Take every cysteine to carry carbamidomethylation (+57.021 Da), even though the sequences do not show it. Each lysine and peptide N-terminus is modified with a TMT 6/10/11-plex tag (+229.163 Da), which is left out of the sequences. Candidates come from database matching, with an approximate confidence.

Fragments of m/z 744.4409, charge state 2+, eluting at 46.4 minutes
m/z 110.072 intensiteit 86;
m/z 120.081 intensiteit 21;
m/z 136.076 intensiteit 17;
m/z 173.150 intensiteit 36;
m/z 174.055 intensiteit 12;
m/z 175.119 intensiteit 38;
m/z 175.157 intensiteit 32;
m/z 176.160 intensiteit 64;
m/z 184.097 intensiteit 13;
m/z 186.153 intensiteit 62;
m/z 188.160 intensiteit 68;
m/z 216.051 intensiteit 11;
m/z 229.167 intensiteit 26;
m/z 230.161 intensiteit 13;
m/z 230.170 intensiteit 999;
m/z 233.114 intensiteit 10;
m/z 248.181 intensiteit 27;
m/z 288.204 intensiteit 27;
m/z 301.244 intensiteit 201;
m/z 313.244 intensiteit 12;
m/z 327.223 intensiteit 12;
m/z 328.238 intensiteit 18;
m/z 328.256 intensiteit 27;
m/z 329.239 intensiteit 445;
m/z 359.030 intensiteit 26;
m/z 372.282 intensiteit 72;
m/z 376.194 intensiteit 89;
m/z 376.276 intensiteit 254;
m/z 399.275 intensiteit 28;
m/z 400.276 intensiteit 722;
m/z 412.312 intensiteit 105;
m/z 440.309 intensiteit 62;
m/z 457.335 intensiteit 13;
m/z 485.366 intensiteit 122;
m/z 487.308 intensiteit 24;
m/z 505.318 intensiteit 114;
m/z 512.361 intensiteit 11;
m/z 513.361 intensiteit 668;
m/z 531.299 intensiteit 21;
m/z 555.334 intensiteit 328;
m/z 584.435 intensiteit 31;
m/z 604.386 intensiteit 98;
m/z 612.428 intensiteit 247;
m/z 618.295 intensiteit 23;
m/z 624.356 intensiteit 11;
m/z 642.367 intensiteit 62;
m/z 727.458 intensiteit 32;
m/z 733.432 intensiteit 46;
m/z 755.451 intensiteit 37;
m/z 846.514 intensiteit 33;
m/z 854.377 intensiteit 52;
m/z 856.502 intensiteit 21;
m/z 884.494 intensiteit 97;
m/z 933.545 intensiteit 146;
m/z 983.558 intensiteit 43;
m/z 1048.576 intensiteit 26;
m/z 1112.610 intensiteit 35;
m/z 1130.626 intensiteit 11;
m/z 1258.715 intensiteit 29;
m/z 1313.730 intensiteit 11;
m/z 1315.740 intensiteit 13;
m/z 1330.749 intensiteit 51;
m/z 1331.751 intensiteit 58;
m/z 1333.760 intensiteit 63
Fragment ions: y1 +K = 376.276 | y2 +E = 505.318 | y3 +V = 604.386 | y4 +E = 733.432 | y5 +L = 846.514 | y6 +S = 933.545 | y7 +D = 1048.576 | b1 +P = 327.223 | b2 +I = 440.309 | b3 +D = 555.334 | b4 +S = 642.367 | b5 +L = 755.451 | b6 +E = 884.494 | b7 +V = 983.558 | b8 +E = 1112.610 | y2-H2O = 487.308 | b4-H2O = 624.356 | a2 = 412.312 | a5 = 727.458 | a6 = 856.502 | intact tag = 230.170
Shortlist:
#1 PIDSLEVEK, 99%
Modifications: only the fixed ones | Molecular formula: C61[13C]8H116N12[15N]2O21 | Theoretical neutral mass: 1486.8649 Da | Backbone bonds with an ion: 8 of 8 | Taxon: Mus musculus | Precursor neutral mass: 1486.867 Da | Cleavage: one end was not made by the enzyme | Order not shown by the fragments: none

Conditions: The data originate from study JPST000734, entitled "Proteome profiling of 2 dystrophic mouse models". Species: Mus musculus. Proteome profiling of tibialis anterior muscle from wild-type C57BL/6 mice and two dystrophin-deficient Duchenne muscular dystrophy models (mdx and mdx52) at three ages, with three mice per group. Each age was analysed as one TMT10 set containing all three genotypes, then fractionated by peptide isoelectric focusing. Protein cleavage by trypsin. Setup: Q Exactive, HCD.